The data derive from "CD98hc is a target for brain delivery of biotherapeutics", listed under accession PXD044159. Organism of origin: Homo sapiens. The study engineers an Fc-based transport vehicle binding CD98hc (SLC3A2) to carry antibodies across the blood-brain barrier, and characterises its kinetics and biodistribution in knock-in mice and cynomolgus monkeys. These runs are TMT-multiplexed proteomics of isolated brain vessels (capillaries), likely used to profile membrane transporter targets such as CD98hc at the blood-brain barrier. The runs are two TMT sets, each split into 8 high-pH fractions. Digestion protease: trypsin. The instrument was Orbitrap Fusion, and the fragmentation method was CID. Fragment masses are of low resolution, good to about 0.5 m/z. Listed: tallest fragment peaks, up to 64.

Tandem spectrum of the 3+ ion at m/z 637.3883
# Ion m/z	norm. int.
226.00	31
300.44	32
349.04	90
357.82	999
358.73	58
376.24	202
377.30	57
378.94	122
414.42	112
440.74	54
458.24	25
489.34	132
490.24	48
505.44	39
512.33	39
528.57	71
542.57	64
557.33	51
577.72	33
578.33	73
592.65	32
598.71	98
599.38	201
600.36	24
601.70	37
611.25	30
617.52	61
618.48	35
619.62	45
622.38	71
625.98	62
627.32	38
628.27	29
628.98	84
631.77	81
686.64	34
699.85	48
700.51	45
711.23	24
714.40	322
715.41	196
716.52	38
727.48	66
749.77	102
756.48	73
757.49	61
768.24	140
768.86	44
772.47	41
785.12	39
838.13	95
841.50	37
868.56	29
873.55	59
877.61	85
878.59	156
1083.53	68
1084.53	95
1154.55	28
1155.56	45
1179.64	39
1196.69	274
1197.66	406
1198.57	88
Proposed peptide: VTLVVGASQDIIPQLK[TMT6plex], 99%
Precursor mass error: -1.1 ppm
Backbone bonds with an ion: 8 of 15
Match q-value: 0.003
Protein match: Catechol O-methyltransferase (COMT, P21964)
Taxon: Homo sapiens
Neutral mass: 1909.143 Da
Assigned peaks:
* 376.24 = y1
* 489.34 = y2
* 617.52 = y3
* 714.40 = y4
* 357.82 = y4++
* 414.42 = y5++
* 699.85 = y11++
* 749.77 = y12++
* 512.33 = b5
* 727.48 = b8
* 1083.53 = b11
* 1196.69 = b12
* 598.71 = b12++
* 768.24 = b15++
* 622.38 = b7-H2O
* 631.77 = p-H2O+++
* 377.30 = y1 M+1
* 490.24 = y2 M+1
* 715.41 = y4 M+1